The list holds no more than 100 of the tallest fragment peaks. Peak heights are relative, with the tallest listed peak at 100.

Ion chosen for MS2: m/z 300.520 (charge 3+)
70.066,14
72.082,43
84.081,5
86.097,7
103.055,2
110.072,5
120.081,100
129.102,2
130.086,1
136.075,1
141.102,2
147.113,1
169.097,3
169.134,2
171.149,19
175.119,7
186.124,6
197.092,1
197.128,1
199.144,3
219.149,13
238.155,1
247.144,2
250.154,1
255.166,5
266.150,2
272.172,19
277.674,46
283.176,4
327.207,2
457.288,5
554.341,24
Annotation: y1 at 175.119; y2 at 272.172; y3 at 457.288; y4 at 554.341; y4^2 at 277.674; y5^2 at 327.207; b2 at 247.144; a2 at 219.149; VP-CO internal at 169.134; VV-CO internal at 171.149; VP internal at 197.128; VV internal at 199.144; PK[Carbamidomethyl] internal at 283.176; P immonium at 70.066; V immonium at 72.082; F immonium at 120.081
Candidate: FVVPK[Carbamidomethyl]PR
Match confidence: 90%
PTMs: carbamidomethylation on K5 | Molecular formula: C43H70N12O9 | Backbone bonds with an ion: 5 of 6 | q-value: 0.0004 | Protein's organism: Homo sapiens | Observed mass: 898.538 Da | Stretches of unproven order: F1-V2

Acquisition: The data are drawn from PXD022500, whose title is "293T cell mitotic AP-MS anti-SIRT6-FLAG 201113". Sample origin: Homo sapiens. Recorded for this sample: strain: HEK293T; material: cells; treatment: paclitaxel (mitotic arrest); time: mitosis; medium: DMEM with 10% fetal bovine serum; extract: anti-FLAG immunoprecipitation, in-gel digest. The protease here was trypsin. Tandem mass spectra were obtained on Q Exactive HF by means of HCD fragmentation.